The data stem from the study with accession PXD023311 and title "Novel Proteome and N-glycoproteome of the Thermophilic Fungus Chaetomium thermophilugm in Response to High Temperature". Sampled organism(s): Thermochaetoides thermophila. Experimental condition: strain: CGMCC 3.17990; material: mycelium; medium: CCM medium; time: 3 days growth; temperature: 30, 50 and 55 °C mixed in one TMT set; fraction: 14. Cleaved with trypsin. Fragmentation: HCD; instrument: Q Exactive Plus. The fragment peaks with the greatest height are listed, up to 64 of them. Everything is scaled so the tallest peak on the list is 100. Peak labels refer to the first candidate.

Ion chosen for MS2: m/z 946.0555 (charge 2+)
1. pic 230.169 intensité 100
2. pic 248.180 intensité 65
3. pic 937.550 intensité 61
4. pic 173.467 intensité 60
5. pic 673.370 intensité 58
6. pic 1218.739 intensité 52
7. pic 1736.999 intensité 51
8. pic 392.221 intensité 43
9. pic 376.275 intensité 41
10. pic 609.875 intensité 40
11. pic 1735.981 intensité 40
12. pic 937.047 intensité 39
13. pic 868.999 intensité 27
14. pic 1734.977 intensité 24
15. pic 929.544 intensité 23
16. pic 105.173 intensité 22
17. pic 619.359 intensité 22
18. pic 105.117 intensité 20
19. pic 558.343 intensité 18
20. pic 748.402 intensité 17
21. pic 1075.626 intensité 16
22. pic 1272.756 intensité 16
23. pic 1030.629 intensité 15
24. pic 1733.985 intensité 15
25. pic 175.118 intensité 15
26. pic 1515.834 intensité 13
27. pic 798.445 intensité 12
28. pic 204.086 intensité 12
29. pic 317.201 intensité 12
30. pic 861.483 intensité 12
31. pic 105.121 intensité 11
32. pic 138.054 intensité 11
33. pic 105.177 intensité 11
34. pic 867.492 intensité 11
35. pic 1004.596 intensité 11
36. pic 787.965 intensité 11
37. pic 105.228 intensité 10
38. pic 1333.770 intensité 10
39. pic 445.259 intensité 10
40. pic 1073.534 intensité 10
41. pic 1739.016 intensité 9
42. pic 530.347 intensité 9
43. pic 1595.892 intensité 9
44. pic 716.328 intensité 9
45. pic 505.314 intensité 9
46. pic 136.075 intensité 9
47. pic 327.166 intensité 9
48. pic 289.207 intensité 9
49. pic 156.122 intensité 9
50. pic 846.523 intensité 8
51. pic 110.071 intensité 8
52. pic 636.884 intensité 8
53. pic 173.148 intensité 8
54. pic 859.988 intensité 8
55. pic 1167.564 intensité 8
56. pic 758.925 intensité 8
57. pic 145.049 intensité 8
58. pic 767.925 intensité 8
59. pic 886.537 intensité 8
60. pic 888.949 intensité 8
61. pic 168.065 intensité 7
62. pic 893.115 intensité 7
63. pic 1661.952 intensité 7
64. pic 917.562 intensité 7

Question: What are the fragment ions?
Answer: y1 376.275, y2 505.314, y3 619.359, y4 748.402, y5 861.483, y6 1218.739, y6++ 609.875, y7 1333.770, y9++ 787.965, b1 317.201, b2 445.259, b3 558.343, b4 673.370, b5 1030.629, b7 1272.756, b7++ 636.884, b9 1515.834, a1 289.207, a3 530.347, p-H2O++ 937.047, p-NH3++ 937.550, intact tag 230.169

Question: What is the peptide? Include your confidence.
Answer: [TMT6plex]-SQLDK[TMT6plex]LENEK[TMT6plex] (very high)

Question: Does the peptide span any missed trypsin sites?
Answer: 1, after K5.

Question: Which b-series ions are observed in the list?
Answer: b1, b2, b3, b4, b5, b7 and b9.

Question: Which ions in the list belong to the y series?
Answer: y1, y2, y3, y4, y5, y6, y7 and y9.